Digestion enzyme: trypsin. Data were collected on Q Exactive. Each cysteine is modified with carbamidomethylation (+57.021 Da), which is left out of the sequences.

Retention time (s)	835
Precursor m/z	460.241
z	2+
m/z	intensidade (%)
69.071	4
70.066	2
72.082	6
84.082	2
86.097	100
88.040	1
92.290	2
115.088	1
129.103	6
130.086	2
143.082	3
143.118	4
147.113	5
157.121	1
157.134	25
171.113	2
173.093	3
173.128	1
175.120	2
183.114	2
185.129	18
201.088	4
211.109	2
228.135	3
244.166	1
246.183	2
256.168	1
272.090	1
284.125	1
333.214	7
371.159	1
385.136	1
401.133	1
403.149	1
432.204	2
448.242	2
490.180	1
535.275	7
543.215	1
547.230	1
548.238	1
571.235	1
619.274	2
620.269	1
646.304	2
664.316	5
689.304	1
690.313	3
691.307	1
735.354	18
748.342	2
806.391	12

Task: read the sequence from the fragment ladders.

The 2+ precursor ion, m/z 460.241, has neutral mass 918.467 Da.

The y ions, taken from the C-terminus, build up from water plus a proton (19.018):
y1 147.113: +128.095 = K
y2 246.183: +99.070 = V
y3 333.214: +87.031 = S
y4 448.242: +115.028 = D
y5 535.275: +87.033 = S
y6 664.316: +129.041 = E
y7 735.354: +71.038 = A
y8 806.391: +71.037 = A
Gap between the last y ion and the whole peptide (MH+): 113.08 = L/I

b ions read from the N-terminal end; the starting point is a proton (1.007):
b2 185.129: +184.122 = a gap that could be A + L/I
b3 256.168: +71.039 = A

Matched to IAAESDSVK, 918.466 Da calc. Telling L from I takes more than these masses.

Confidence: 99%
Annotation: 147.113 = y1+, 246.183 = y2+, 333.214 = y3+, 448.242 = y4+, 535.275 = y5+, 664.316 = y6+, 735.354 = y7+, 806.391 = y8+, 185.129 = b2+, 256.168 = b3+, 129.103 = y1-H2O+, 130.086 = y1-NH3+, 646.304 = y6-H2O+, 157.134 = a2+, 115.088 = int AA-CO, 143.082 = int AA, 173.093 = int AE-CO, 201.088 = int AE, 403.149 = int AESD, 72.082 = imm(V), 84.082 = imm(K-NH3), 86.097 = imm(L/I), 88.040 = imm(D)